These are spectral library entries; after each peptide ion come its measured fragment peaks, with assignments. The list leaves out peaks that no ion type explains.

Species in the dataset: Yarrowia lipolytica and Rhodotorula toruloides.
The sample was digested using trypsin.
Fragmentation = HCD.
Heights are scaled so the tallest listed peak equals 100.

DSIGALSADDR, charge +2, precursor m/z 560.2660
158.092|6% y1-NH3; 171.112|4% IG internal; 173.128|3% SI-CO internal; 175.071|4% a2; 175.118|12% y1; 201.123|4% SI internal
203.066|6% b2; 242.150|3% IGA internal; 290.145|15% y2; 298.139|18% b3-H2O; 373.170|6% b4; 405.171|3% y3
426.196|6% b5-H2O; 444.209|7% b5; 459.238|8% y9^2; 476.210|9% y4; 557.296|4% b6; 563.242|37% y5
676.325|38% y6; 747.362|21% y7; 786.370|4% y8-H2O; 804.384|100% y8; 917.465|5% y9
ID confidence: 99%

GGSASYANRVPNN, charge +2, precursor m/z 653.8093
136.074|4% Y immonium; 184.071|11% b3-H2O; 202.082|12% b3; 212.103|20% PN internal; 247.103|6% y2; 255.108|11% b4-H2O
327.131|20% y3-NH3; 342.143|6% b5-H2O; 344.158|100% y3; 360.156|5% b5; 443.225|10% y4; 505.204|5% b6-H2O
599.326|10% y5; 713.372|35% y6; 767.387|13% y7-NH3; 784.414|52% y7; 864.406|38% b9; 930.456|12% y8-NH3
935.482|34% a10; 946.445|6% b10-NH3; 947.476|46% y8; 963.474|89% b10; 1017.483|10% y9-NH3; 1034.511|50% y9
ID confidence: 99%

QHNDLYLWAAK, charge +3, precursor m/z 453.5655
110.070|5% H immonium; 129.101|11% y1-H2O; 130.085|6% y1-NH3; 136.074|100% Y immonium; 147.111|13% y1; 159.090|20% W immonium
200.138|5% y2-H2O; 201.122|5% y2-NH3; 218.148|30% y2; 229.622|9% y4-NH3^2; 248.101|8% b4^2; 249.097|10% b2-NH3
249.158|9% LY-CO internal; 258.122|9% WA internal; 266.124|5% b2; 272.174|3% LW-CO internal; 277.153|5% LY internal; 289.186|40% y3
294.678|9% y5^2; 300.169|9% LW internal; 329.160|8% WAA internal; 363.141|5% b3-NH3; 367.135|4% HND internal; 371.207|11% LWA internal
376.207|3% y6^2; 442.245|3% LWAA internal; 463.237|3% YLW internal; 475.265|90% y4; 477.184|33% b4-H2O; 478.168|56% b4-NH3
495.194|32% b4; 534.271|5% YLWA internal; 562.269|4% b9-H2O^2; 580.284|8% a5; 588.350|80% y5; 590.268|19% b5-H2O
591.252|21% b5-NH3; 608.279|57% b5; 743.346|5% a6; 751.414|52% y6; 753.332|9% b6-H2O; 754.319|8% b6-NH3
771.343|37% b6; 884.426|7% b7
ID confidence: 99%